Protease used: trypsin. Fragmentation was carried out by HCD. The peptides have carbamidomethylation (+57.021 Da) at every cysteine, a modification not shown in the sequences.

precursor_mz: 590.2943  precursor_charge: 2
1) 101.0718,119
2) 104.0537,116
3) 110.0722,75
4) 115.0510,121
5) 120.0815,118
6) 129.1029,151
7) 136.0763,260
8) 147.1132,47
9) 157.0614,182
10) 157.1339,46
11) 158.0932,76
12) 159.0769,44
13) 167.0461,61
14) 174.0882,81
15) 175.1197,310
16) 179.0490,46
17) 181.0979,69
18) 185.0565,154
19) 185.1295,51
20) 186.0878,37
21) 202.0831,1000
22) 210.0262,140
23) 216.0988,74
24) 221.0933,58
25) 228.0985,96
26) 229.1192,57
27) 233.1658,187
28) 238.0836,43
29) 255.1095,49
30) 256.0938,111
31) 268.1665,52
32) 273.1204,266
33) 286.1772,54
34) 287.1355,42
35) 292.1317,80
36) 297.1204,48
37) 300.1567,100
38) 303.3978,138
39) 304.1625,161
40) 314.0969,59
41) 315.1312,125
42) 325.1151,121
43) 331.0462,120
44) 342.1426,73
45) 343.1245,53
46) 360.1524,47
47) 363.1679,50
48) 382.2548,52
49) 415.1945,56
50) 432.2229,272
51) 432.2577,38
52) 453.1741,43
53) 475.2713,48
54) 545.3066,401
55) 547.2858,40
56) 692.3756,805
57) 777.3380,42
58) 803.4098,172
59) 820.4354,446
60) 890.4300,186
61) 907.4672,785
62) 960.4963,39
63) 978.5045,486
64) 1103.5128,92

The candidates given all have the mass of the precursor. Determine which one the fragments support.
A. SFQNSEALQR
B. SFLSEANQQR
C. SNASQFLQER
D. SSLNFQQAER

C = SNASQFLQER.

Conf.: 99%
Fragment matches: b2 = 202.0831; y5 = 692.3756; y7 = 907.4672; y8 = 978.5045; y6 = 820.4354; y4 = 545.3066; y1 = 175.1197; y3 = 432.2229; b3 = 273.1204; y6-NH3 = 803.4098; y2 = 304.1625; b2-NH3 = 185.0565; Q immonium = 101.0718; F immonium = 120.0815; b3-NH3 = 256.0938; a2 = 174.0882; y1-NH3 = 158.0932; int SQ = 216.0988; b4-H2O = 342.1426; y3-NH3 = 415.1945; b4-NH3 = 343.1245; int SQF = 363.1679; b3-H2O = 255.1095; b4 = 360.1524; int AS = 159.0769; y2-NH3 = 287.1355; y8-H2O = 960.4963; int NA = 186.0878